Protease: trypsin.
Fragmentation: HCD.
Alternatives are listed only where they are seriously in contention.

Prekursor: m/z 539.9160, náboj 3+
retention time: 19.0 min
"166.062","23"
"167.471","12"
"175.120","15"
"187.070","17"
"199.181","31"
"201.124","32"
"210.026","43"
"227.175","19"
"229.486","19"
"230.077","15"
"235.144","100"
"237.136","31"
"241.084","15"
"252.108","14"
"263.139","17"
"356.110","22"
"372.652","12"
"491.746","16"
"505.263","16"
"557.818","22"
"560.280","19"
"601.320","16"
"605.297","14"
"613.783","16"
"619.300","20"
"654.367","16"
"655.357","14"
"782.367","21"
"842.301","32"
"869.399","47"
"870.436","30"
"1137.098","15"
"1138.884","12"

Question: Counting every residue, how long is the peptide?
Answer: The peptide has 13 residues.

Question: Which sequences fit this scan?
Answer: YVEEDLSYNDKDK
Match probability: 99%
Competing matches: -

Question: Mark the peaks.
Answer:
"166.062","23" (unassigned)
"167.471","12" (unassigned)
"175.120","15" (unassigned)
"187.070","17" (unassigned)
"199.181","31" (unassigned)
"201.124","32" (unassigned)
"210.026","43" (unassigned)
"227.175","19" (unassigned)
"229.486","19" (unassigned)
"230.077","15" (unassigned)
"235.144","100" (a2)
"237.136","31" (unassigned)
"241.084","15" (unassigned)
"252.108","14" (unassigned)
"263.139","17" (b2)
"356.110","22" (unassigned)
"372.652","12" (unassigned)
"491.746","16" (y8++)
"505.263","16" (y4)
"557.818","22" (unassigned)
"560.280","19" (unassigned)
"601.320","16" (unassigned)
"605.297","14" (unassigned)
"613.783","16" (y10++)
"619.300","20" (y5)
"654.367","16" (unassigned)
"655.357","14" (unassigned)
"782.367","21" (y6)
"842.301","32" (unassigned)
"869.399","47" (y7)
"870.436","30" (unassigned)
"1137.098","15" (unassigned)
"1138.884","12" (unassigned)

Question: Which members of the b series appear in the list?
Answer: b2.